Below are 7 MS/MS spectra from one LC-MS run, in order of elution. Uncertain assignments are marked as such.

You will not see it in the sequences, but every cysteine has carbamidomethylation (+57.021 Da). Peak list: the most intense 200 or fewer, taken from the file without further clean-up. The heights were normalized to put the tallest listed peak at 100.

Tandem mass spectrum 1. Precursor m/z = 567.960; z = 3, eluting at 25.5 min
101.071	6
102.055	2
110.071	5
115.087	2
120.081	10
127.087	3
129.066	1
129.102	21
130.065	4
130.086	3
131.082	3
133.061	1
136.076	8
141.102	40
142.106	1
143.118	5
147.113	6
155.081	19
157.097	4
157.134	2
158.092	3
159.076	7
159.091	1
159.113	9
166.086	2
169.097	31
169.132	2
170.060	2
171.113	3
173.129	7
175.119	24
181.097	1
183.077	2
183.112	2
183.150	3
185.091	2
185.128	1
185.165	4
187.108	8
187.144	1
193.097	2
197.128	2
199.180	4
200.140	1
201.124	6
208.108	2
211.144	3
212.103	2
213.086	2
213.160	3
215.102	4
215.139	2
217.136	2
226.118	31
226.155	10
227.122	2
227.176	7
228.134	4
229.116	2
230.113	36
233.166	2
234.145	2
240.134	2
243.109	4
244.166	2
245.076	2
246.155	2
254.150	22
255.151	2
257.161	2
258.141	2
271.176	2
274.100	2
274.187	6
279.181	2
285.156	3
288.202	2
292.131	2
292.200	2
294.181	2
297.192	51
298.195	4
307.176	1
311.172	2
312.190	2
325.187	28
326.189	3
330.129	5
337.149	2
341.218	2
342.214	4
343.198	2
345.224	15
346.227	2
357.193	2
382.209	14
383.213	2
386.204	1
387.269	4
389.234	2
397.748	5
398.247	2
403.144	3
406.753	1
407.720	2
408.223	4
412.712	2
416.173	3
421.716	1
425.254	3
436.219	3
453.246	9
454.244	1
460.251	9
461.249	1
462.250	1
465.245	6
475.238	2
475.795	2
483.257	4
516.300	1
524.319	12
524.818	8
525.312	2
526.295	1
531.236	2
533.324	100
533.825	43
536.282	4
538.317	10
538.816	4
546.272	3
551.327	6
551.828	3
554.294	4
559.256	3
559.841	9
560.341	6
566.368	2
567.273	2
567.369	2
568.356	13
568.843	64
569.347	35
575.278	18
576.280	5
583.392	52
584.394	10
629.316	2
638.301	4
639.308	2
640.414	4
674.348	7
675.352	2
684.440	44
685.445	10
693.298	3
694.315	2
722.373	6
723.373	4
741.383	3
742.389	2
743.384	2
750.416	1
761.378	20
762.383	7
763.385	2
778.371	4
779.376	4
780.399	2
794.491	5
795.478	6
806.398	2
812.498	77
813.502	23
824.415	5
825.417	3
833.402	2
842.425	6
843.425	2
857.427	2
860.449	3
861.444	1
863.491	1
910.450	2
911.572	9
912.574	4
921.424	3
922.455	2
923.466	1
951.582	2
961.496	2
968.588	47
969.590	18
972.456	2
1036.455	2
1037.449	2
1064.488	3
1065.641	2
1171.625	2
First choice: TGDEKPITVSVDDGIR - 90%
Order taken from the database: T1-G2, P6-I7
Fragment annotation: 102.055 = immonium E; 131.082 = a2; 158.092 = y1-NH3; 159.076 = b2; 175.119 = y1; 271.176 = y2-NH3; 274.100 = b3; 288.202 = y2; 345.224 = y3; 346.227 = y3 13C; 403.144 = b4; 412.712 = b8-H2O(2+); 421.716 = b8(2+); 460.251 = y4; 531.236 = b5; 575.278 = y5; 576.280 = y5 13C; 674.348 = y6; 675.352 = y6 13C; 741.383 = b7; 742.389 = b7 13C; 761.378 = y7; 762.383 = y7 13C; 763.385 = y7 13C2; 824.415 = b8-H2O; 825.417 = b8-H2O 13C; 842.425 = b8; 843.425 = b8 13C; 860.449 = y8; 861.444 = y8 13C; 961.496 = y9; 1171.625 = y11

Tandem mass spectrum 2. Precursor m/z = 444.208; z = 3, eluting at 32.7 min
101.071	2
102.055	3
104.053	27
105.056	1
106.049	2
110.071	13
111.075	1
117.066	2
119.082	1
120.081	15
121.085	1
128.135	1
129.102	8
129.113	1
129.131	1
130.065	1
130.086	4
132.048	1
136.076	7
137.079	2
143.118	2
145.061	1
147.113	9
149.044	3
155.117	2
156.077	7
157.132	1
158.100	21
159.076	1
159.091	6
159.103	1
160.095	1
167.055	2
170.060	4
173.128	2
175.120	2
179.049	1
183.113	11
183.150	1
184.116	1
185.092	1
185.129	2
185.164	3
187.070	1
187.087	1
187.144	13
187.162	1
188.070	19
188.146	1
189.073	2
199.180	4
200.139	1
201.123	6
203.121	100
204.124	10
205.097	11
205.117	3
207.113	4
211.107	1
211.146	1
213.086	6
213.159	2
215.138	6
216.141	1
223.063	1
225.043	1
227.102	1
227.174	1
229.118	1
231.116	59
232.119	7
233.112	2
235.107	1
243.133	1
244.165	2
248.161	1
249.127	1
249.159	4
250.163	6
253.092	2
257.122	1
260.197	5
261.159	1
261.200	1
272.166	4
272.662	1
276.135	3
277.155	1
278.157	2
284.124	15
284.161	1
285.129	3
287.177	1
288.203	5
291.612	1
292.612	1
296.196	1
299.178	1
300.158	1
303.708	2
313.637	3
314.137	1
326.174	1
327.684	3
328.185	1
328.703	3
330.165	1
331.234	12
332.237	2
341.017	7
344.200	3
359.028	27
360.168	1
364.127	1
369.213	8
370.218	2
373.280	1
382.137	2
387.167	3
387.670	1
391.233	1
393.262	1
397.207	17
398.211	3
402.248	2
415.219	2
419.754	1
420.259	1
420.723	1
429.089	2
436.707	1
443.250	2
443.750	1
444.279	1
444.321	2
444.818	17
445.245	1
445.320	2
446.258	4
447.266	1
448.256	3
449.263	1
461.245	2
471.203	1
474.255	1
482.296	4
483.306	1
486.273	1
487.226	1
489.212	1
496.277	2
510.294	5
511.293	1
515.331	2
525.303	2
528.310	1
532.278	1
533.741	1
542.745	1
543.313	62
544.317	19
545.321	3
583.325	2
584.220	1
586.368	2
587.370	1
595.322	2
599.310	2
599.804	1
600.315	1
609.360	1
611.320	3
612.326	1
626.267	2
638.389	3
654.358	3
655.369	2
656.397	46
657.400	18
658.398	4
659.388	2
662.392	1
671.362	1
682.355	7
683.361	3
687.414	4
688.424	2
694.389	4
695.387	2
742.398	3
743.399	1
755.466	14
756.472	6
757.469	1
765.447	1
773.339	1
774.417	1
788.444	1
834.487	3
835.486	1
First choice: EVETVFHEFGH - 45%
Fragment annotation: 102.055 = a1; 110.071 = immonium H; 111.075 = immonium H 13C; 120.081 = immonium F; 121.085 = immonium F 13C; 156.077 = y1; 201.123 = a2; 211.107 = b2-H2O; 229.118 = b2; 313.637 = y5(2+); 314.137 = y5(2+) 13C; 330.165 = a3; 360.168 = y3; 387.167 = y6(2+); 387.670 = y6(2+) 13C; 436.707 = y7(2+); 471.203 = y4-H2O; 487.226 = y8(2+); 489.212 = y4; 542.745 = y9-H2O(2+); 626.267 = y5; 773.339 = y6

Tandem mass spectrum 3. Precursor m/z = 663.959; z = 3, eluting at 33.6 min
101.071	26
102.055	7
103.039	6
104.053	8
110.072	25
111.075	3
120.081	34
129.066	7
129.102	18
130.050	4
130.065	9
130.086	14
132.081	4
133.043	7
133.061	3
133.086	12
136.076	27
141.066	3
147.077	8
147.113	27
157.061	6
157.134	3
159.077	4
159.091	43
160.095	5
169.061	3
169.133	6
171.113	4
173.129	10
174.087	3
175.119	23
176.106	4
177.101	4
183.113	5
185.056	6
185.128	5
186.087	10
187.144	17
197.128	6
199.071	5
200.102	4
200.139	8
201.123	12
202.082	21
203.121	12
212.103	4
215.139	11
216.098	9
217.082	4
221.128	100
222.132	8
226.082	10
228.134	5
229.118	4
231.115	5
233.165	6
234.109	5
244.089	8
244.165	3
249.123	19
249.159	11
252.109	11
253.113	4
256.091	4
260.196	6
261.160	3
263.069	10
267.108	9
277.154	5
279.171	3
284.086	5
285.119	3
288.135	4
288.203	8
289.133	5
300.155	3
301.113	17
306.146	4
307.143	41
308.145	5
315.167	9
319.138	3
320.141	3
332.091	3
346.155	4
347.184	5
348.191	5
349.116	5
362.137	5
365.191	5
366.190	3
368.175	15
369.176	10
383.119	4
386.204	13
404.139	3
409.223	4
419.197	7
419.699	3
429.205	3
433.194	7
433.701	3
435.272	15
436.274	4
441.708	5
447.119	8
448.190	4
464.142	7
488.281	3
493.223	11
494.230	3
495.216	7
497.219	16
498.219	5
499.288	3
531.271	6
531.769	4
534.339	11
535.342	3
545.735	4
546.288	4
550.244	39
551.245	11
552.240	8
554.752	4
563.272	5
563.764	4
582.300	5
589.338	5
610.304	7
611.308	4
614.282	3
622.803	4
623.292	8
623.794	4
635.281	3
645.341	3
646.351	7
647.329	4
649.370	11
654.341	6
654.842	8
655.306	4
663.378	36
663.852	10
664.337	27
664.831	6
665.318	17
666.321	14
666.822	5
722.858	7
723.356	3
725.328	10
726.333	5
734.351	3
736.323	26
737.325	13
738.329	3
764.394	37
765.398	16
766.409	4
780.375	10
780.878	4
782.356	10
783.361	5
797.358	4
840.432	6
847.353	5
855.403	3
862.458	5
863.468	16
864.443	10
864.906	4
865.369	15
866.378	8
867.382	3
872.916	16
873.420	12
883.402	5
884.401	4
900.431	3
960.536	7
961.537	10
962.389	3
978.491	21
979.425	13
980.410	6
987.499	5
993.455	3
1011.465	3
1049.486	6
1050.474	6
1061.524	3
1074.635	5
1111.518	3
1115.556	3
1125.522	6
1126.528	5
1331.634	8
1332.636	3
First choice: MVHELDGTQNEWGWCK - 99%
Order taken from the database: M1-V2
Fragment annotation: 101.071 = immonium Q; 102.055 = immonium E; 104.053 = immonium M; 110.072 = immonium H; 111.075 = immonium H 13C; 129.102 = y1-H2O; 130.086 = y1-NH3; 133.043 = immonium C(cam); 147.113 = y1; 159.091 = immonium W; 160.095 = immonium W 13C; 203.121 = a2; 231.115 = b2; 267.108 = y4-NH3(2+); 289.133 = y2-H2O; 307.143 = y2; 308.145 = y2 13C; 368.175 = b3; 404.139 = internal GWC; 433.194 = y6(2+); 493.223 = y3; 494.230 = y3 13C; 497.219 = b4; 498.219 = b4 13C; 550.244 = y4; 551.245 = y4 13C; 610.304 = b5; 611.308 = b5 13C; 725.328 = b6; 726.333 = b6 13C; 736.323 = y5; 737.325 = y5 13C; 738.329 = y5 13C2; 782.356 = b7; 783.361 = b7 13C; 847.353 = y6-H2O; 855.403 = a8; 865.369 = y6; 866.378 = y6 13C; 867.382 = y6 13C2; 883.402 = b8; 884.401 = b8 13C; 962.389 = y7-NH3; 979.425 = y7; 993.455 = b9-H2O; 1011.465 = b9

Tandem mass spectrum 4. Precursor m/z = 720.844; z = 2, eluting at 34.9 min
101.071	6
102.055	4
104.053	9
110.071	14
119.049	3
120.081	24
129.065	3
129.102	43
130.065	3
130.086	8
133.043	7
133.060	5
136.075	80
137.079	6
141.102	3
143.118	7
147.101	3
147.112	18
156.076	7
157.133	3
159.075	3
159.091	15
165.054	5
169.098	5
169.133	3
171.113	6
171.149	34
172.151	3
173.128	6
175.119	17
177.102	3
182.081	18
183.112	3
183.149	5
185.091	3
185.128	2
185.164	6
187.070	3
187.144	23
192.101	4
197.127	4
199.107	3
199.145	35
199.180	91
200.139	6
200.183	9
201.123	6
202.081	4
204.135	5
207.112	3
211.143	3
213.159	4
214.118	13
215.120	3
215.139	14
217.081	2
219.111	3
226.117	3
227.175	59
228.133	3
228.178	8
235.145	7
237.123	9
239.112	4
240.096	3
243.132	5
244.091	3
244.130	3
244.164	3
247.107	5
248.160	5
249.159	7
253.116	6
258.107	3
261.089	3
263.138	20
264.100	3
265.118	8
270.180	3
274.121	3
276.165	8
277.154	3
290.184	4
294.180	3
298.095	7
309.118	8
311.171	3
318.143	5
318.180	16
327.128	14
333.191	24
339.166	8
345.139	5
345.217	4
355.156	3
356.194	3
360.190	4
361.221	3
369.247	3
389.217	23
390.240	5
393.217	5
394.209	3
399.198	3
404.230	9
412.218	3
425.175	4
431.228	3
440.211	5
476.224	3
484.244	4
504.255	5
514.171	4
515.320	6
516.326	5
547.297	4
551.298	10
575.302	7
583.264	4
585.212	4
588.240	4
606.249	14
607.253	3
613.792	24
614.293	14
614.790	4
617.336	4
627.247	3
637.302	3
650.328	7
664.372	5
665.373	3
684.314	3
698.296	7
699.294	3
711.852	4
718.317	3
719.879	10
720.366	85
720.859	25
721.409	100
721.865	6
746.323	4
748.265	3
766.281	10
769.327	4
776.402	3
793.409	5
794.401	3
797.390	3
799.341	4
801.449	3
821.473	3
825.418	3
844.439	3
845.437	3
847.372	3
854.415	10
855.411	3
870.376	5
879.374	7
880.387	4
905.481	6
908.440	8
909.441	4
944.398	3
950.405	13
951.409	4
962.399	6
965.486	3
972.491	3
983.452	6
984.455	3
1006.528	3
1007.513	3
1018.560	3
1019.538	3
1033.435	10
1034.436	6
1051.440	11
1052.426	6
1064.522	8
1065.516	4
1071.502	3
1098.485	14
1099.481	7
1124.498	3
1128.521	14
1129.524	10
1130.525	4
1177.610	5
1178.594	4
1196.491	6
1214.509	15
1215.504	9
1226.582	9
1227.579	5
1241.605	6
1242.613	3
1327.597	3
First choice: ILYTALCHTDAY - 99%
Order taken from the database: T9-D10
Fragment annotation: 110.071 = immonium H; 133.043 = immonium C(cam); 136.075 = immonium Y; 137.079 = immonium Y 13C; 182.081 = y1; 199.180 = a2; 200.183 = a2 13C; 227.175 = b2; 228.178 = b2 13C; 253.116 = y2; 390.240 = b3; 425.175 = internal HTDA; 514.171 = internal CHTD; 588.240 = y5-H2O; 606.249 = y5; 607.253 = y5 13C; 748.265 = y6-H2O; 766.281 = y6; 879.374 = y7; 950.405 = y8; 951.409 = y8 13C; 972.491 = b8; 1033.435 = y9-H2O; 1034.436 = y9-H2O 13C; 1051.440 = y9; 1196.491 = y10-H2O; 1214.509 = y10; 1215.504 = y10 13C; 1241.605 = b11-H2O; 1242.613 = b11-H2O 13C; 1327.597 = y11

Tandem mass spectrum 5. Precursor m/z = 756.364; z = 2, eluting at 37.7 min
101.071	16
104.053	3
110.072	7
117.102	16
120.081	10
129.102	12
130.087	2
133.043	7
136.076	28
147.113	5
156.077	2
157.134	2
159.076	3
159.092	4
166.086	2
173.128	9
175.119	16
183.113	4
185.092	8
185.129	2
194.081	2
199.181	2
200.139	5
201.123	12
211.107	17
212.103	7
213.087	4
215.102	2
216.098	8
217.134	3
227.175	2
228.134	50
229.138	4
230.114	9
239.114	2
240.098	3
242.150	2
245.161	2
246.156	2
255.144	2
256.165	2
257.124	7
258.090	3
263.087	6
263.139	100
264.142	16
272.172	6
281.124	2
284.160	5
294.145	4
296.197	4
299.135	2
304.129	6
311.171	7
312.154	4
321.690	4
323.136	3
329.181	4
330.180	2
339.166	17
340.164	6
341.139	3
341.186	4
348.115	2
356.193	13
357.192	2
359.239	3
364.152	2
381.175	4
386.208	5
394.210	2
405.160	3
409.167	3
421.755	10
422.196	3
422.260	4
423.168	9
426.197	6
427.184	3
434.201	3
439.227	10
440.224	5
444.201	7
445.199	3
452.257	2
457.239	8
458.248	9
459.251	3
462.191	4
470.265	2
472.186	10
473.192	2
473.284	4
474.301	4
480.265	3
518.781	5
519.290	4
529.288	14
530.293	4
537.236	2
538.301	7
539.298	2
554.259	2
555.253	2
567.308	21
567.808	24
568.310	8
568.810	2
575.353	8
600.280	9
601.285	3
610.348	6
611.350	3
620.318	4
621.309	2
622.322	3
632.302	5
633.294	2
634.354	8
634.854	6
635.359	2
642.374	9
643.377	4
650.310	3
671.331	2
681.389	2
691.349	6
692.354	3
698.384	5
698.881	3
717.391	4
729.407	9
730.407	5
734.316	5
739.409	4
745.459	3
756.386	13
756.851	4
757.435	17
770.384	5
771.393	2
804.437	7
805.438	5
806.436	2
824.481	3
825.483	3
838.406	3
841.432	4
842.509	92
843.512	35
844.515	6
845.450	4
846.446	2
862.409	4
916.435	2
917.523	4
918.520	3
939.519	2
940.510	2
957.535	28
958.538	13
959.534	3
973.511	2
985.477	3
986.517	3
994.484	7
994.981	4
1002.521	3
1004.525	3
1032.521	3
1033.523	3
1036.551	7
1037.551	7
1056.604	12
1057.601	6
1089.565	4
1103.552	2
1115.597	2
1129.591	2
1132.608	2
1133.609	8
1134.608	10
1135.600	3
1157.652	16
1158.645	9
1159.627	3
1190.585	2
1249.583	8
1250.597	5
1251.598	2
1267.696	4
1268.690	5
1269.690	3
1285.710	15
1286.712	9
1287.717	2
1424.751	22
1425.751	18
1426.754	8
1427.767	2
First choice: GTYSAGLKPDVCPF - 55%
Fragment annotation: 120.081 = immonium F; 133.043 = immonium C(cam); 136.076 = immonium Y; 159.076 = b2; 166.086 = y1; 263.139 = y2; 264.142 = y2 13C; 294.145 = a3; 304.129 = b3-H2O; 381.175 = a4; 405.160 = y3-H2O; 409.167 = b4; 423.168 = y3; 462.191 = b5-H2O; 622.322 = a7; 632.302 = b7-H2O; 650.310 = b7; 734.316 = y6; 862.409 = y7; 1032.521 = y9; 1033.523 = y9 13C; 1089.565 = b11; 1103.552 = y10; 1190.585 = y11; 1249.583 = b12; 1250.597 = b12 13C; 1251.598 = b12 13C2

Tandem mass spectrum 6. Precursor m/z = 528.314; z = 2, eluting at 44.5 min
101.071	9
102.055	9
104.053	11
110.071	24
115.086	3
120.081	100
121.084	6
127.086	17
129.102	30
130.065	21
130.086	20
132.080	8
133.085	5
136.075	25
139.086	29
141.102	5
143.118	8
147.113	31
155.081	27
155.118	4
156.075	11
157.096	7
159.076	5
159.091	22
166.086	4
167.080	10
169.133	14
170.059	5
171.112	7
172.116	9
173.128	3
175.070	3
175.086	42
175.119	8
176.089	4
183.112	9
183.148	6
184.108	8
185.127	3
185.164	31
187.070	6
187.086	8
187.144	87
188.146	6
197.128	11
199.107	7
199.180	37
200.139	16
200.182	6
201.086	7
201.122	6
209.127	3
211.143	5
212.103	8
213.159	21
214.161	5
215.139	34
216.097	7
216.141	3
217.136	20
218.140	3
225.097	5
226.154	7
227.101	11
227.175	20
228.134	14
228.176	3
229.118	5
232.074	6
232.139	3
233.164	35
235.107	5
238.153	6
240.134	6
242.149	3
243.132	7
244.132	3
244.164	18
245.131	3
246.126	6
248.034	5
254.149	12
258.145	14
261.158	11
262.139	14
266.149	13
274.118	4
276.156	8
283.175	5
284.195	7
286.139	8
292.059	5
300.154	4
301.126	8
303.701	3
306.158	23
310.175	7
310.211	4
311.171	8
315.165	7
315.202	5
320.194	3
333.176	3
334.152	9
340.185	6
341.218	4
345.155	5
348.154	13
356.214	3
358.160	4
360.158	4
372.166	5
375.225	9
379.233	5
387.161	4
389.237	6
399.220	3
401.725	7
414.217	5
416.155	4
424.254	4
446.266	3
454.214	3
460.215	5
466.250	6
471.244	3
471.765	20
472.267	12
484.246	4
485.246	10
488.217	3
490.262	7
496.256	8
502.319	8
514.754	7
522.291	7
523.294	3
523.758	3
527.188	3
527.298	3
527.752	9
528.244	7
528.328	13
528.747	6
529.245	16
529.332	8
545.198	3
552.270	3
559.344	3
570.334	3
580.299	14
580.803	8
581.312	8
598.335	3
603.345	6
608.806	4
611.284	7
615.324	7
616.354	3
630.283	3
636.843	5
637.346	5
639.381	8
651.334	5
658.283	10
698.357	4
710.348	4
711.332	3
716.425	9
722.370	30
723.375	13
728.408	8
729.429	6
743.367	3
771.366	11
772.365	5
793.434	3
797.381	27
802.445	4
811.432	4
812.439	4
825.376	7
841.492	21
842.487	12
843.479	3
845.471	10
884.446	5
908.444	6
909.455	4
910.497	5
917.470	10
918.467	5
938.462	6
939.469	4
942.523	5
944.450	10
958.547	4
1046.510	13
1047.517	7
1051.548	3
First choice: TILLNWAPK - 85%
Order taken from the database: T1-I2, N5-W6
Fragment annotation: 129.102 = y1-H2O; 130.086 = y1-NH3; 147.113 = y1; 159.091 = immonium W; 187.144 = a2; 188.146 = a2 13C; 197.128 = b2-H2O; 215.139 = b2; 216.141 = b2 13C; 226.154 = y2-H2O; 244.164 = y2; 310.211 = b3-H2O; 315.202 = y3; 615.324 = y5; 728.408 = y6; 841.492 = y7

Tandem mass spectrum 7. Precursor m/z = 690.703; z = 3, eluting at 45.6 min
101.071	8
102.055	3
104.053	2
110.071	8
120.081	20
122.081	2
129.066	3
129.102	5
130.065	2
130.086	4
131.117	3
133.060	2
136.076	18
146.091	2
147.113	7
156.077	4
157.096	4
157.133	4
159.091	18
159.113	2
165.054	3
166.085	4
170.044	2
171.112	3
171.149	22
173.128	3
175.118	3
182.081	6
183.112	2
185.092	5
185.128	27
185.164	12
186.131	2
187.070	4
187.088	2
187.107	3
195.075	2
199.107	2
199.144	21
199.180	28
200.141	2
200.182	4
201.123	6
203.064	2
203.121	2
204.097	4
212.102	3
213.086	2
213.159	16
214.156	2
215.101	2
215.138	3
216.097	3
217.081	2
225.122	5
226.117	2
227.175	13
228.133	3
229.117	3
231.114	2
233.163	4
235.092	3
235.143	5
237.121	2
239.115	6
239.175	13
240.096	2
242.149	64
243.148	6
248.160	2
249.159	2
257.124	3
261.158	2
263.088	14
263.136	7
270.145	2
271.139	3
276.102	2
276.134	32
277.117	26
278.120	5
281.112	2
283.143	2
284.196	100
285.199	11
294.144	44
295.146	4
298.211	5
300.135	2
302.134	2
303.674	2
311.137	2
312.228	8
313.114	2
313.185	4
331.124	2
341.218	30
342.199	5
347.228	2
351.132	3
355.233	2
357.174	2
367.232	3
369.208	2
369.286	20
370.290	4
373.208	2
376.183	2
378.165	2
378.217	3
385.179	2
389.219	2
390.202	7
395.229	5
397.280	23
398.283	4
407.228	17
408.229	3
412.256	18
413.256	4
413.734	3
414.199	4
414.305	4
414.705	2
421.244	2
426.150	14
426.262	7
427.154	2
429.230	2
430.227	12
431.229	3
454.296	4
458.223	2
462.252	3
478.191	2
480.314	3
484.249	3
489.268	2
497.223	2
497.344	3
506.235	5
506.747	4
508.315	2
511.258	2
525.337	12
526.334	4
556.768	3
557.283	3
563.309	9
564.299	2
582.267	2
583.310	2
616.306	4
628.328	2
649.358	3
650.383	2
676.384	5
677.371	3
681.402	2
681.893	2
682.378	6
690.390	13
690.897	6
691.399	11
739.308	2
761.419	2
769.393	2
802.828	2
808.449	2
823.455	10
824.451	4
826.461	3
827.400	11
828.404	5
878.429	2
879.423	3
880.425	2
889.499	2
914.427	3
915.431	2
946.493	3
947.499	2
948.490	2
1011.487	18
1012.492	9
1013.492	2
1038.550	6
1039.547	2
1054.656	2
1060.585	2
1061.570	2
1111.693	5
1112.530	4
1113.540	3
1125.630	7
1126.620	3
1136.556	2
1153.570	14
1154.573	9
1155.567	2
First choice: VVVTSSISAITPSPNWPADK selected as M+1 - 90%
Order taken from the database: T4-I10, P14-N15, P17-D19
Fragment annotation: 129.102 = y1-H2O; 130.086 = y1-NH3; 147.113 = y1; 159.091 = immonium W; 171.149 = a2; 199.144 = b2; 298.211 = b3; 414.199 = y7(2+); 414.705 = y7(2+) 13C; 430.227 = y4; 431.229 = y4 13C; 556.768 = y10(2+); 616.306 = y5; 826.461 = b9-H2O; 827.400 = y7; 828.404 = y7 13C; 914.427 = y8; 915.431 = y8 13C; 1011.487 = y9; 1012.492 = y9 13C; 1013.492 = y9 13C2; 1112.530 = y10; 1113.540 = y10 13C

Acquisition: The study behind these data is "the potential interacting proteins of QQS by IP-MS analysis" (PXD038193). Organism(s): Arabidopsis thaliana. The study looks for proteins that interact with QQS in Arabidopsis anthers at flower stages 12-15. Anthers from plants overexpressing tagged QQS (35S:QQS-Flag or 35S:QQS-GFP) and from wild type were immunoprecipitated with anti-FLAG or anti-GFP and analysed by MS. Wild type serves as the background control for each tag. Recorded for this sample: material: anthers; time: flower stage 12-15; genotype: wild type; extract: anti-FLAG immunoprecipitation. Proteins were proteolysed with trypsin. Instrument: LTQ, HCD.